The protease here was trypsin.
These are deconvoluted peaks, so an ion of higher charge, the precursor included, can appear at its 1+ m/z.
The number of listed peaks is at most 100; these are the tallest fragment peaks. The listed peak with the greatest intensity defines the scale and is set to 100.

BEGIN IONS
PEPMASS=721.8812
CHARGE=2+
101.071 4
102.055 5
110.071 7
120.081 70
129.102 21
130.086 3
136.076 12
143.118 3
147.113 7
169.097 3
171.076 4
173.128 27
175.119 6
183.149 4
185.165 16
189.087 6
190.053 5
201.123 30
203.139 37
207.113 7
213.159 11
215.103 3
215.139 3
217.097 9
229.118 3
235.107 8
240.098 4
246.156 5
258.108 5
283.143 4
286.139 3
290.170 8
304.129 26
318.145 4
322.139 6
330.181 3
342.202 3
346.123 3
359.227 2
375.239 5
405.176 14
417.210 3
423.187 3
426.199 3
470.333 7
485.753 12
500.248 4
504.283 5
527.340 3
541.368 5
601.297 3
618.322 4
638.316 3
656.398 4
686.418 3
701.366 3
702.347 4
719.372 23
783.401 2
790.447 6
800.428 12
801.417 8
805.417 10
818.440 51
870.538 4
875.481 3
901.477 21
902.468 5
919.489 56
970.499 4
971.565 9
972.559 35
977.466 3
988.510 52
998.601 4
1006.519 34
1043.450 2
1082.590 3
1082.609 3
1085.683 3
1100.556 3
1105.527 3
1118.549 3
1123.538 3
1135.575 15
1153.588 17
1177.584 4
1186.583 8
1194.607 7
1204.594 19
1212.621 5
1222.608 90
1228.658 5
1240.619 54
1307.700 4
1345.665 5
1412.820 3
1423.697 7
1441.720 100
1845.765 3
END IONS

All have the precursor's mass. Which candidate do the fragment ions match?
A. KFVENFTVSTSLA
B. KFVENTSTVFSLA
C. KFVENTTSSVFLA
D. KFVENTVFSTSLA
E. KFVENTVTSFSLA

Answer: E

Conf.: 99%
Ion assignments: 102.06 Imm-E, 120.08 Imm-F, 171.08 TS-H2O internal, 173.13 TV-CO internal, 189.09 TS internal, 201.12 TV internal, 203.14 y2, 207.11 SF-CO internal, 217.10 SF-H2O internal, 229.12 VE internal, 235.11 SF internal, 290.17 y3, 304.13 SFS-H2O internal, 322.14 SFS internal, 375.24 b3, 423.19 TSFS internal, 504.28 b4, 601.30 b5-NH3, 618.32 b5, 701.37 b6-H2O, 702.35 b6-NH3, 719.37 b6, 790.45 a7, 800.43 b7-H2O, 801.42 b7-NH3, 818.44 b7, 901.48 b8-H2O, 902.47 b8-NH3, 919.49 b8, 988.51 b9-H2O, 1006.52 b9, 1135.58 b10-H2O, 1153.59 b10, 1212.62 a11, 1222.61 b11-H2O, 1240.62 b11